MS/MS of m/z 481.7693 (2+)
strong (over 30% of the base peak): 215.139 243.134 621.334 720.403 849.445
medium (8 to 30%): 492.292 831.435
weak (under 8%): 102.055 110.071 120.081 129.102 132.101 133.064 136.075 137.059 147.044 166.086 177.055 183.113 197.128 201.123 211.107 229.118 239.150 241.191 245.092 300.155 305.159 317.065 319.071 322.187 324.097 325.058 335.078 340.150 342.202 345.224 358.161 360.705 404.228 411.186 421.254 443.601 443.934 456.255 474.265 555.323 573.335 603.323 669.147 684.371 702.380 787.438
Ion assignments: 166.086 -> y1, 322.187 -> y2, 421.254 -> y3, 492.292 -> y4, 621.334 -> y5, 720.403 -> y6, 360.705 -> y6++, 849.445 -> y7, 243.134 -> b2, 342.202 -> b3, 305.159 -> y2-NH3, 404.228 -> y3-NH3, 603.323 -> y5-H2O, 831.435 -> y7-H2O, 215.139 -> a2, 201.123 -> EV-CO internal, 211.107 -> EV-H2O internal, 229.118 -> EV internal, 300.155 -> VEA internal, 340.150 -> EVE-H2O internal, 358.161 -> EVE internal, 456.255 -> EAVR internal, 102.055 -> E immonium, 120.081 -> F immonium
Putative IDs:
1) IEVEAVRF	0.99
Chemical formula: C44H71N11O13; Calculated mass: 961.5233 Da; Precursor mass error: +0.8 ppm; Backbone bonds with an ion: 7 of 7; From protein: Sickle tail protein homolog (KIAA1217, Q5T5P2); Residues: 785-792; Species: Homo sapiens; Order not shown by the fragments: none

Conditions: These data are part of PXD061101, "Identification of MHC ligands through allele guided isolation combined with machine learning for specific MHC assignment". This sample is of Homo sapiens origin. Sample details: strain: LP-1; material: cell line MHC class I immunopeptides; extract: 50% acetonitrile C18 elution. The analysis was done without digesting the sample with a protease. Instrument = Q Exactive; fragmentation = HCD.